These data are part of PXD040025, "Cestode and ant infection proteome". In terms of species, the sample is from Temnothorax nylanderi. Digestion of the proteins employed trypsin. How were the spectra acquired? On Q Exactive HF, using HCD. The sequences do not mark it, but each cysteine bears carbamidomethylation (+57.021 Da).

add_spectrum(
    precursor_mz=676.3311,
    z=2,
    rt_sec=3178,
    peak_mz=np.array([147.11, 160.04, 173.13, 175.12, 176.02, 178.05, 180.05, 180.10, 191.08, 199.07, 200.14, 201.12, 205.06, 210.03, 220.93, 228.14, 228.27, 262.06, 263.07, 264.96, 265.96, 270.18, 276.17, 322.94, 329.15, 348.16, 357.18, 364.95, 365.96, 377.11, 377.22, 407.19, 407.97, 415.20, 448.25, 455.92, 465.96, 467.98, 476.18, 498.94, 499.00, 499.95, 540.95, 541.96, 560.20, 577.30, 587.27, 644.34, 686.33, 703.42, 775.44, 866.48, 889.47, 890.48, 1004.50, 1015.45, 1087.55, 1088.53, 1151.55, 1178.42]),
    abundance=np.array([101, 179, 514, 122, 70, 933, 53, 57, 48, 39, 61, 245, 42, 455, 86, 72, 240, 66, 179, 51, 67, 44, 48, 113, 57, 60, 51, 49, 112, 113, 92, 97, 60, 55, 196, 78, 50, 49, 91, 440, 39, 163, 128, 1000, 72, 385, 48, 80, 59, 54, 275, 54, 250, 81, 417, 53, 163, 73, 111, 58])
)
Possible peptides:
* SLM[+15.9949]DNVVEATTR - 0.99
Theoretical neutral mass: 1350.6449 Da
Explained intensity: 36%
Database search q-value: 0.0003
Neutral mass: 1350.648 Da
Order taken from the database: S1-L2
Matched peaks: 175.12 = y1 | 276.17 = y2 | 377.22 = y3 | 448.25 = y4 | 577.30 = y5 | 775.44 = y7 | 889.47 = y8 | 1004.50 = y9 | 1151.55 = y10 | 201.12 = b2 | 348.16 = b3 | 1087.55 = y10-CH4SO | 560.20 = b5-NH3 | 173.13 = a2 | 644.34 = parent-CH4SO^2+ | 329.15 = DNV internal | 377.11 = M[+15.9949]DN internal | 476.18 = M[+15.9949]DNV internal